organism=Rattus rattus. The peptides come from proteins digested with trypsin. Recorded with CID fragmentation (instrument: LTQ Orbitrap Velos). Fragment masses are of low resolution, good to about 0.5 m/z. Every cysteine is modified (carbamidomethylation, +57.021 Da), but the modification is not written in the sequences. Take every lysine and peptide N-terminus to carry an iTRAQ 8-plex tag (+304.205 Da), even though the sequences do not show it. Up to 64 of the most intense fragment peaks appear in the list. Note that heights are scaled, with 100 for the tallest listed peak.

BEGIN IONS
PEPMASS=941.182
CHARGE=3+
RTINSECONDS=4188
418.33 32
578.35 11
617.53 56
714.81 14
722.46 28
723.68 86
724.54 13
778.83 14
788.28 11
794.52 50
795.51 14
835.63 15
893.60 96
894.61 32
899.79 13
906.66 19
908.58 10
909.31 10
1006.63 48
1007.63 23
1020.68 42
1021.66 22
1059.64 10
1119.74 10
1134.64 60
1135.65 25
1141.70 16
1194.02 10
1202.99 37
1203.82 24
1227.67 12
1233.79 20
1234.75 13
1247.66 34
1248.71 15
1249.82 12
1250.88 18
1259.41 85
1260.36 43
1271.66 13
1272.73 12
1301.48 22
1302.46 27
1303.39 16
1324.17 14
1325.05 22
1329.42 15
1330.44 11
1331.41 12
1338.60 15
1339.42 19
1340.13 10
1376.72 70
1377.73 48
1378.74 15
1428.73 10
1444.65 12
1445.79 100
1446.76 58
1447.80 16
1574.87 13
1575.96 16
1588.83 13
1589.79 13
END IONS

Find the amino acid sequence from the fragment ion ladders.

The precursor ion (m/z 941.182, charge 3+) has a neutral mass of 2820.524 Da.

y series, C-terminal residue first, counted from water plus a proton (19.018):
y? 722.46: +703.44 = residues left unassigned
y? 835.63: +113.17 = L/I
y? 906.66: +71.03 = A
y? 1020.68: +114.02 = N
y? 1119.74: +99.06 = V
y? 1233.79: +114.05 = N
y? 1445.79: +212.00 = perhaps D + P, or L/I + V (order unknown)
y? 1574.87: +129.08 = E
Step from the last y ion to MH+: 1246.66 = residues left unassigned

b ladder as read from the N-terminus, with a proton (1.007) as the base:
b1 418.33: +417.32 = L/I with the terminal +304.21
b2 578.35: +160.02 = C(+57.02)
b4 794.52: +216.17 = perhaps D + T, or E + S (order unknown)
b5 893.60: +99.08 = V
b6 1006.63: +113.03 = L/I
b7 1134.64: +128.01 = Q
b8 1247.66: +113.02 = L/I
b9 1376.72: +129.06 = E
b11 1588.83: +212.11 = perhaps D + P, or L/I + V (order unknown)

That gives LC(216.17 Da)VLQLE(212.11 Da)NVNAL(703.44 Da); these steps do not settle the rest. L stands for leucine or isoleucine, which have the same mass.

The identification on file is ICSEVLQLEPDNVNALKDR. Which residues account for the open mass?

- SE: calculated 216.075, observed 216.17
- PD: calculated 212.080, observed 212.11
- K(itraq8)DR: calculated 703.428, observed 703.44
Its calculated mass is 2820.527 Da, and the precursor gives 2820.524.

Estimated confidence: 99%
Peak annotations: 418.33 = b1, 578.35 = b2, 617.53 = y8^2+, 722.46 = y3, 723.68 = y10^2+, 788.28 = y11^2+, 794.52 = b4, 795.51 = b4 isotope, 835.63 = y4, 893.60 = b5, 894.61 = b5 isotope, 906.66 = y5, 908.58 = y13^2+, 1006.63 = b6, 1007.63 = b6 isotope, 1020.68 = y6, 1021.66 = y6 isotope, 1119.74 = y7, 1134.64 = b7, 1135.65 = b7 isotope, 1202.99 = y18^2+, 1233.79 = y8, 1234.75 = y8 isotope, 1247.66 = b8, 1248.71 = b8 isotope, 1324.17 = b18^2+, 1376.72 = b9, 1377.73 = b9 isotope, 1445.79 = y10, 1446.76 = y10 isotope, 1574.87 = y11, 1575.96 = y11 isotope, 1588.83 = b11, 1589.79 = b11 isotope